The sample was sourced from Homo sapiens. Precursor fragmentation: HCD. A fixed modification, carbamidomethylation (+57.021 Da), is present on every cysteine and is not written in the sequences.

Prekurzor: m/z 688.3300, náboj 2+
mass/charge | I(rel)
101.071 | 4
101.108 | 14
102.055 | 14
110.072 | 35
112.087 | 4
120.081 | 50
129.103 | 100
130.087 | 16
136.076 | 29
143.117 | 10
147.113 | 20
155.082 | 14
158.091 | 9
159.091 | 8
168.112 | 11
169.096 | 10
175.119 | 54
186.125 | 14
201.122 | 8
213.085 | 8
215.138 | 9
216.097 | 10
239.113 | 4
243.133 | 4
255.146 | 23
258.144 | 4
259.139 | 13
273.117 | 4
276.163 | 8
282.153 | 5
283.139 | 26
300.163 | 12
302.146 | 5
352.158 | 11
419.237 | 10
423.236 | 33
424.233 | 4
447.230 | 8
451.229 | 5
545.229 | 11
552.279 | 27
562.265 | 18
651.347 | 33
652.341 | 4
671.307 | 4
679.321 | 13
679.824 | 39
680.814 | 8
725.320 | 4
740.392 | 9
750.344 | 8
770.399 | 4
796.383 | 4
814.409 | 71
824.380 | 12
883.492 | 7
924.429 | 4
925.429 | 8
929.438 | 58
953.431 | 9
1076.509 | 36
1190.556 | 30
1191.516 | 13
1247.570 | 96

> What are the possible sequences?
KGNFN[+0.9840]YVEFTR
Match confidence: 90%

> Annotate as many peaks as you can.
175.119 = y1 +R, 276.163 = y2 +T, 423.236 = y3 +F, 552.279 = y4 +E, 651.347 = y5 +V, 814.409 = y6 +Y, 929.438 = y7 +N[+0.9840], 1076.509 = y8 +F, 1190.556 = y9 +N, 1247.570 = y10 +G, 186.125 = b2 +KG, 300.163 = b3 +N, 447.230 = b4 +F, 562.265 = b5 +N[+0.9840], 725.320 = b6 +Y, 824.380 = b7 +V, 953.431 = b8 +E, 158.091 = y1-NH3, 259.139 = y2-NH3, 796.383 = y6-H2O, 168.112 = b2-H2O, 169.096 = b2-NH3, 282.153 = b3-H2O, 283.139 = b3-NH3, 545.229 = b5-NH3, 273.117 = b5-NH3 2+, 101.108 = a1, 679.321 = p-H2O 2+, 679.824 = p-NH3 2+, 102.055 = E immonium, 112.087 = R-NH3 immonium, 120.081 = F immonium, 136.076 = Y immonium

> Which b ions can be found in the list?
b2, b3, b4, b5, b6, b7 and b8.

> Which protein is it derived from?
Myosin regulatory light polypeptide 9 (MYL9, P24844), residues 151 to 161.

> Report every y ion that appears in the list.
y1, y2, y3, y4, y5, y6, y7, y8, y9 and y10.

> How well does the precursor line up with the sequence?
From the calculated m/z, 688.3357, an error of -8.3 ppm follows.